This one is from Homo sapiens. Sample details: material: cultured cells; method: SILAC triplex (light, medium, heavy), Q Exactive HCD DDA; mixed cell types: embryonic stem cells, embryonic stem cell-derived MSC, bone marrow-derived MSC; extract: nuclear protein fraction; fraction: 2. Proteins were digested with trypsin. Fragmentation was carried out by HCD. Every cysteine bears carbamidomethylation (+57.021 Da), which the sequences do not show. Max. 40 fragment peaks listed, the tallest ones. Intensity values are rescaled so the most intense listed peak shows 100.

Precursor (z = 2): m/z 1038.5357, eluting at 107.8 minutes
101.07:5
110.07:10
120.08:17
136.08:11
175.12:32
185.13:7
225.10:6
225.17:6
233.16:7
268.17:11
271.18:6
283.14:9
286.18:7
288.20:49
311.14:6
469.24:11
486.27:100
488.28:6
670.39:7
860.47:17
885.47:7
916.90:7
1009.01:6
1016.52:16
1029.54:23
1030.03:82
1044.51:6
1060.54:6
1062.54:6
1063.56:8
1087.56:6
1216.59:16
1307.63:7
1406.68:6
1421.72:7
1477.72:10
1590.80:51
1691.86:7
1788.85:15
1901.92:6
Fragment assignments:
m/z 175.12: y1 +R
m/z 288.20: y2 +L
m/z 488.28: y4 +AE
m/z 860.47: y7 +MQL
m/z 1060.54: y9 +AE
m/z 1406.68: y12 +SQM
m/z 1477.72: y13 +A
m/z 1590.80: y14 +L
m/z 486.27: b4
m/z 670.39: b6 +LA
m/z 885.47: b8 +SQ
m/z 1016.52: b9 +M
m/z 1087.56: b10 +A
m/z 1216.59: b11 +E
m/z 1788.85: b16
m/z 1901.92: b17 +L
m/z 271.18: y2-17
m/z 469.24: b4-17
m/z 1029.54: precursor-18^2+
m/z 1030.03: precursor-17^2+
m/z 185.13: internal LA
m/z 101.07: imm. Q
Match: RLTDLASQMAEMQLAELR
Confidence: 99%
Modifications: none; Molecular formula: C86H150N26O29S2; Error: +3.1 ppm; Matched intensity: 77%; Bonds covered: 10 of 17; Protein: SPATS2-like protein (SPATS2L, Q9NUQ6); Location: 298-315; Stretches of unproven order: R1-D4, S7-Q8, M12-L14, A15-E16